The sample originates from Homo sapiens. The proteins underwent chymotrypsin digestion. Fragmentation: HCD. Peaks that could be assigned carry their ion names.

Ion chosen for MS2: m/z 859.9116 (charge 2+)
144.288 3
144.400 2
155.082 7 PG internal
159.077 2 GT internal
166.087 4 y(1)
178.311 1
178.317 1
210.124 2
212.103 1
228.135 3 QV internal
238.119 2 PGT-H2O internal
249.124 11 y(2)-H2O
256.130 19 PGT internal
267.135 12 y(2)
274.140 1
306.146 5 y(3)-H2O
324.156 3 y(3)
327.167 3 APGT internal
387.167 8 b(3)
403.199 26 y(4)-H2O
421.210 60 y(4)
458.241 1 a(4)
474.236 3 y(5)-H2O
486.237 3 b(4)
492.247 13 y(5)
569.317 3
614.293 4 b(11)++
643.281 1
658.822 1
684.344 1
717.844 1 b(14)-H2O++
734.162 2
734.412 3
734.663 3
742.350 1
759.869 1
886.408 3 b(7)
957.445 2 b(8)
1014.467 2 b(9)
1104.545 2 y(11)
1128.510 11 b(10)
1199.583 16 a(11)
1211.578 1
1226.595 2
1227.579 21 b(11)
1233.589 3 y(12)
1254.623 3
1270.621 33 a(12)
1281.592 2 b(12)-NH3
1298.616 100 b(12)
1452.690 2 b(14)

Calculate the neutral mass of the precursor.
Applying (m/z − 1.00728) × 2 yields 1717.809 Da.

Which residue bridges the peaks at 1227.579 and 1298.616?
Gap: 71.037 | Match: alanine (A) | Residue mass: 71.037

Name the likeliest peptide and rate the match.
(pyro)-QFQVEDRAGNVAPGTF - 99%